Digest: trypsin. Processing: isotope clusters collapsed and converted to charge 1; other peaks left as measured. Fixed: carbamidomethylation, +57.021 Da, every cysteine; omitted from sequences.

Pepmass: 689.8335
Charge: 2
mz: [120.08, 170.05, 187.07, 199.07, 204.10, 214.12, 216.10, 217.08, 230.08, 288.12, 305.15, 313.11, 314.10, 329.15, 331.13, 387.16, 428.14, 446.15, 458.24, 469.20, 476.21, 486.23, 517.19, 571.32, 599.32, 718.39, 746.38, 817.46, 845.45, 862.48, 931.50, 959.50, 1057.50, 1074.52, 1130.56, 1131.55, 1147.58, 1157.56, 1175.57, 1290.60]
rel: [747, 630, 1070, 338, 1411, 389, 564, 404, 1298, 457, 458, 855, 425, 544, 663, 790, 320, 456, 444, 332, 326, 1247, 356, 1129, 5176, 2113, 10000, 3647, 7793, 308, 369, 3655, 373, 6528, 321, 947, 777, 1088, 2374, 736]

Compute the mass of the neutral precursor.
A neutral mass of 1377.652 Da follows from (m/z − 1.00728) × 2.

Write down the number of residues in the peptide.
Residue count: 12.

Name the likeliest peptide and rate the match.
DRDVLFVNDTNA [0.99]

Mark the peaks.
204.10 = y2+, 305.15 = y3+, 387.16 = b3+, 486.23 = b4+, 599.32 = b5+, 746.38 = b6+, 845.45 = b7+, 959.50 = b8+, 1074.52 = b9+, 1175.57 = b10+, 187.07 = y2-NH3+, 288.12 = y3-NH3+, 517.19 = y5-NH3+, 469.20 = b4-NH3+, 1057.50 = b9-NH3+, 1157.56 = b10-H2O+, 458.24 = a4+, 571.32 = a5+, 718.39 = a6+, 817.46 = a7+, 931.50 = a8+, 1147.58 = a10+, 199.07 = internal DT-H2O, 214.12 = internal VN, 216.10 = internal TN, 217.08 = internal DT, 230.08 = internal ND, 313.11 = internal NDT-H2O, 329.15 = internal VND, 331.13 = internal NDT, 476.21 = internal FVND, 120.08 = immonium F

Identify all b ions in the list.
b3, b4, b5, b6, b7, b8, b9 and b10.